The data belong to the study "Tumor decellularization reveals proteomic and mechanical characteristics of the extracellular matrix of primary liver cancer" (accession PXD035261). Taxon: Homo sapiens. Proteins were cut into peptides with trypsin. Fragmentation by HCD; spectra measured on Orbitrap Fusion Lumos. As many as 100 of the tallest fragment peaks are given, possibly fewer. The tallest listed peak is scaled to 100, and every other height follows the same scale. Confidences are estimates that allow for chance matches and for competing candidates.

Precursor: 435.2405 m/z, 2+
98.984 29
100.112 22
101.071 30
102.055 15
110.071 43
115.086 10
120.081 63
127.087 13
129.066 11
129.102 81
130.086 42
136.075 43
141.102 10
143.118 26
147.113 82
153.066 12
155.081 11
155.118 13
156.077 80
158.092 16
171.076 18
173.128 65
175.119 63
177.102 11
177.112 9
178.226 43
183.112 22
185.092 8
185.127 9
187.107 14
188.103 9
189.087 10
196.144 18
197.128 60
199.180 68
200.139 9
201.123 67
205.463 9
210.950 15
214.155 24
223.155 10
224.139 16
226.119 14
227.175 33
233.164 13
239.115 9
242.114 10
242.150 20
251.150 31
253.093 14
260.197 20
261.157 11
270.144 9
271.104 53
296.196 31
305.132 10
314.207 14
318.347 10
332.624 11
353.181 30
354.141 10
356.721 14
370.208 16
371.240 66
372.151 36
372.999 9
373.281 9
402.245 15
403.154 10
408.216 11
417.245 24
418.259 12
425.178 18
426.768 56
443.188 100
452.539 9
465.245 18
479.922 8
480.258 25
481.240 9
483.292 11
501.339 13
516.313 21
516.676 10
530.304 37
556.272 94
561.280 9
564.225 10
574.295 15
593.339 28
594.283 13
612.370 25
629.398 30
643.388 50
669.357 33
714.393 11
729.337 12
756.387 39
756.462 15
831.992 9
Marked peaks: y1 = 156.077, y2 = 271.104, y3 = 372.151, y4 = 443.188, y5 = 556.272, y6 = 669.357, y7 = 756.387, b2 = 201.123, b3 = 314.207, y2-H2O = 253.093, y3-H2O = 354.141, y4-H2O = 425.178, b2-H2O = 183.112, b3-H2O = 296.196, a2 = 173.128, H immonium = 110.071
Proposed sequence: LSIIATDH (confidence 99%)
Mods: none | Chemical formula: C38H64N10O13 | Precursor error: +1.2 ppm | Bond coverage: 7 of 7 | Source protein: Collagen alpha-1(VI) chain (COL6A1, P12109) | Neutral mass: 868.466 Da | Termini: one end was not made by the enzyme | Order not fixed by the main ion series: none